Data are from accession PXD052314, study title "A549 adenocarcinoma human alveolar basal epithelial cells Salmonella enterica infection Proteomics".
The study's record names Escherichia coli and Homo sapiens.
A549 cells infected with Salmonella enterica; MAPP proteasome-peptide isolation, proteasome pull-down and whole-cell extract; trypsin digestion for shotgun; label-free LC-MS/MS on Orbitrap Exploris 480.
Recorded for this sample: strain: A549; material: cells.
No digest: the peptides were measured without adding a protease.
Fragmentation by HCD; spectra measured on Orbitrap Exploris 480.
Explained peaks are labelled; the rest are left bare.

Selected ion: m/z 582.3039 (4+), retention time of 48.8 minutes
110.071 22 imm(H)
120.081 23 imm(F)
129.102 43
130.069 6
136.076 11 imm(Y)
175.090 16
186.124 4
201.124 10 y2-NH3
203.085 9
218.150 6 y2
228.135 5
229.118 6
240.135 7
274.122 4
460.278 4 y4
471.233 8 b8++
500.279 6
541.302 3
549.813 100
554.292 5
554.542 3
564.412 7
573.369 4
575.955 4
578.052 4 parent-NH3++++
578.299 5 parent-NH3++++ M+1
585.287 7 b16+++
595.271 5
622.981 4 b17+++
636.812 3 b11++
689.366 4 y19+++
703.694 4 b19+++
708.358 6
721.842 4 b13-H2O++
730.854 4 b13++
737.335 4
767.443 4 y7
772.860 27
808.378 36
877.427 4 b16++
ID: (ac)-AFGKSHRDPYATSVGHLIEKA (prob. 0.90)
Modified residues: acetylation on the N-terminus
Elemental formula: C104H160N30O31
Calculated mass: 2325.1866 Da
Precursor mass error: -0.0 ppm
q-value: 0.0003
Protein match: TOM1-like protein 1 (TOM1L1, O75674)
Organism: Homo sapiens
Order not shown by the fragments: A1-F2, G3-D8, P9-A11, T12-S13, G15-H16, I18-E19, K20-A21